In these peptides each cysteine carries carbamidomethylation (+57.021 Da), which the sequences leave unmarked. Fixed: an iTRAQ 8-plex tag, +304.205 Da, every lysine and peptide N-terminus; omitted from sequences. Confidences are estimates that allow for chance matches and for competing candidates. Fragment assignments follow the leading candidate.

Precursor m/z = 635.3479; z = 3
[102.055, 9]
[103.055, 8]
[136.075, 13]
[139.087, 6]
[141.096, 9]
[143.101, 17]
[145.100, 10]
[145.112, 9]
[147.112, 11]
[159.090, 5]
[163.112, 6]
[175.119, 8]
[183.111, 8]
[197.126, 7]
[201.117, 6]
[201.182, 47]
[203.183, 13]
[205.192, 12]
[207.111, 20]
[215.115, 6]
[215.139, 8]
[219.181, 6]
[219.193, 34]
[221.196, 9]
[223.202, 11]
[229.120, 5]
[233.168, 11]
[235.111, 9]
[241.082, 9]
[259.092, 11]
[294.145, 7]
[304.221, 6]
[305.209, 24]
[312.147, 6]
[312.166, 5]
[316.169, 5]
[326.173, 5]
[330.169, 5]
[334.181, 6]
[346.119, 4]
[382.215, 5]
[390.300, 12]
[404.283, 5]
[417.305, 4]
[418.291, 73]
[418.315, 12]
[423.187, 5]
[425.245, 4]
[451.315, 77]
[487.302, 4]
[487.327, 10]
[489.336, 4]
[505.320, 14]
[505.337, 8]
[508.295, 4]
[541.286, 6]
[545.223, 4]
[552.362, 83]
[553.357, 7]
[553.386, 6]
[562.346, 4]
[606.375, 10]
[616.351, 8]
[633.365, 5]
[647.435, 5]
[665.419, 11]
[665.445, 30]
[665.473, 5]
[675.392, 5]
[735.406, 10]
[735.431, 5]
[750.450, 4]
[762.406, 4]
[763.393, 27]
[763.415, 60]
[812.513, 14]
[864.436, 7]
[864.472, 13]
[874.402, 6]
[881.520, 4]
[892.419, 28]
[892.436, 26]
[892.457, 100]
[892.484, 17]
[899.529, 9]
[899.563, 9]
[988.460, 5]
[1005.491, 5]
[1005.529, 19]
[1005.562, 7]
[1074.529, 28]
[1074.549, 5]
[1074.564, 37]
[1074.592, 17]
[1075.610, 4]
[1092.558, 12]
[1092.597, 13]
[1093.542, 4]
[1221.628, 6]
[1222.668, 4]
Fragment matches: 451.315 -> y1 | 552.362 -> y2 | 665.445 -> y3 | 812.513 -> y4 | 899.563 -> y5 | 418.291 -> b1 | 505.337 -> b2 | 763.415 -> b4 | 892.457 -> b5 | 1005.529 -> b6 | 1092.558 -> b7 | 647.435 -> y3-18 | 881.520 -> y5-18 | 562.346 -> y7-18(2+) | 735.406 -> y10-17(2+) | 487.327 -> b2-18 | 616.351 -> b3-18 | 1074.564 -> b7-18 | 1221.628 -> b8-18 | 390.300 -> a1 | 606.375 -> a3 | 197.126 -> internal LT-18 | 215.139 -> internal LT | 241.082 -> internal EE-18 | 259.092 -> internal EE | 330.169 -> internal EIS | 346.119 -> internal SEE | 102.055 -> Imm-E | 305.209 -> tag ion | 553.357 -> y2 isotope
Peptide call: ISEEEISFLTK - 99%
Mods: only the fixed ones
Monoisotopic mass: 1903.0764 Da
Mass error: -28.6 ppm
Neutral mass: 1903.022 Da

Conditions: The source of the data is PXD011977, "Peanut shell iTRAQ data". The sample under study is from Arachis hypogaea. Recorded for this sample: run type: fraction series; material: shell; extract: high-pH reversed-phase peptide fraction; itraq channels: mixed treatment conditions. The enzyme used for digestion was trypsin. Which instrument? TripleTOF 5600.